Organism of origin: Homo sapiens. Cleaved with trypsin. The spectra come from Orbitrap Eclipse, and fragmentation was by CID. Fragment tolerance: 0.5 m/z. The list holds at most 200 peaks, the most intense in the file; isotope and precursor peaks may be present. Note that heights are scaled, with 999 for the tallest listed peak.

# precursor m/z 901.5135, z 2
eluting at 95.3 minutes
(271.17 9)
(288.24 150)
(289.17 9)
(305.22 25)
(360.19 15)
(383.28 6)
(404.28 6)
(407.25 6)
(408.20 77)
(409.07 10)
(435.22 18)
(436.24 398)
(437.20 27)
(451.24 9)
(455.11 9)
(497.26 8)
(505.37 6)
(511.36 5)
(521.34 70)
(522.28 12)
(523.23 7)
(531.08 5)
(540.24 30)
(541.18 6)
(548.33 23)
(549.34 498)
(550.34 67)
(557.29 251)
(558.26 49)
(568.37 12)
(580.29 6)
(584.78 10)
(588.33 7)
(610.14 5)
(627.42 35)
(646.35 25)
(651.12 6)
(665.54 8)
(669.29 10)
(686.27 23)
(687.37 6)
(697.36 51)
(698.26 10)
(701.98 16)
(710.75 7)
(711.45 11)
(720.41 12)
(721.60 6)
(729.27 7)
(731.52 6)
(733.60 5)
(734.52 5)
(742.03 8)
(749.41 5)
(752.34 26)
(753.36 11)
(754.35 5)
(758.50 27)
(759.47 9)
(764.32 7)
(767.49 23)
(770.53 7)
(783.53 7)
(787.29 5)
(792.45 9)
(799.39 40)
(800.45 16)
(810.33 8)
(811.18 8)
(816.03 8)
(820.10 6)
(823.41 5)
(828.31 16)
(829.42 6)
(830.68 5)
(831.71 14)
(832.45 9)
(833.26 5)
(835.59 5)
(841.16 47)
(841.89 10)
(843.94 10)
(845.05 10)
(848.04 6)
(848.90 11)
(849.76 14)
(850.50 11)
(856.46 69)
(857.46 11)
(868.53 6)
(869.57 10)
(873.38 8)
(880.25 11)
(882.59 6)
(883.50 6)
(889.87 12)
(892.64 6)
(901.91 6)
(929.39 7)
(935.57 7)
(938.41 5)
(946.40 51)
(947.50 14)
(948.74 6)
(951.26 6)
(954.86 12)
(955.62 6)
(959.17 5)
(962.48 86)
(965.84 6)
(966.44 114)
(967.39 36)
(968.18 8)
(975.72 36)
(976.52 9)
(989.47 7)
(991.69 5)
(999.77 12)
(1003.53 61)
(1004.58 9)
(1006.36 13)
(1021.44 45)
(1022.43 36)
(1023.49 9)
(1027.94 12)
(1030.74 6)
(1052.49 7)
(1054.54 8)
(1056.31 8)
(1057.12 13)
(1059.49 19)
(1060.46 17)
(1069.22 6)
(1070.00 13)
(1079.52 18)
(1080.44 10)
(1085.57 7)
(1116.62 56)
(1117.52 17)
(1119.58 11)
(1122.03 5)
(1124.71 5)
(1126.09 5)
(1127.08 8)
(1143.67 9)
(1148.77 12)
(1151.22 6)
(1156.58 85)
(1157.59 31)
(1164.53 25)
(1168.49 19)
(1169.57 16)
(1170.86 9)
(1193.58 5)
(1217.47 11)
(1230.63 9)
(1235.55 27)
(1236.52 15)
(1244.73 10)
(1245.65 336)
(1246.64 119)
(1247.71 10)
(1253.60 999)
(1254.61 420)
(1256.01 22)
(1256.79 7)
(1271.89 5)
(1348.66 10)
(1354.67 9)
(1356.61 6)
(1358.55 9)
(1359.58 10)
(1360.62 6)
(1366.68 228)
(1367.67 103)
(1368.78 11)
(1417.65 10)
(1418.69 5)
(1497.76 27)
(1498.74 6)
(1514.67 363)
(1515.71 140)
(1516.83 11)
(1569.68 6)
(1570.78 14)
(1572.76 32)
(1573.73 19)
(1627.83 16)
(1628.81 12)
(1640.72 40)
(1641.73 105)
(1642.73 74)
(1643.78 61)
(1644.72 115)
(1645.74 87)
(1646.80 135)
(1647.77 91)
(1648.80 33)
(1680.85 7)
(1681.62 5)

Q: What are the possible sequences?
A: (+304.21)-MLPPLFLEPGDLR
Probability: 0.99

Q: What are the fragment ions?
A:
288.24 y2
408.20 a1
436.24 b1
437.20 b1+i
540.24 y5-NH3
541.18 y5-NH3+i
549.34 b2
550.34 b2+i
557.29 y5
558.26 y5+i
627.42 y11²⁺
646.35 b3
686.27 y6
687.37 y6+i
799.39 y7
800.45 y7+i
856.46 b5
857.46 b5+i
946.40 y8
947.50 y8+i
1003.53 b6
1004.58 b6+i
1116.62 b7
1117.52 b7+i
1156.58 y10
1157.59 y10+i
1235.55 y11-H2O
1236.52 y11-H2O+i
1245.65 b8
1246.64 b8+i
1253.60 y11
1254.61 y11+i
1366.68 y12
1367.67 y12+i
1497.76 b11-NH3
1498.74 b11-NH3+i
1514.67 b11
1515.71 b11+i

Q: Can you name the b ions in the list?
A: b1, b2, b3, b5, b6, b7, b8 and b11.

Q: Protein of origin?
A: Cytochrome c oxidase subunit 2 (MT-CO2, P00403), residues 122 to 134.

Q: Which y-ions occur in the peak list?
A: y2, y5, y6, y7, y8, y10, y11 and y12.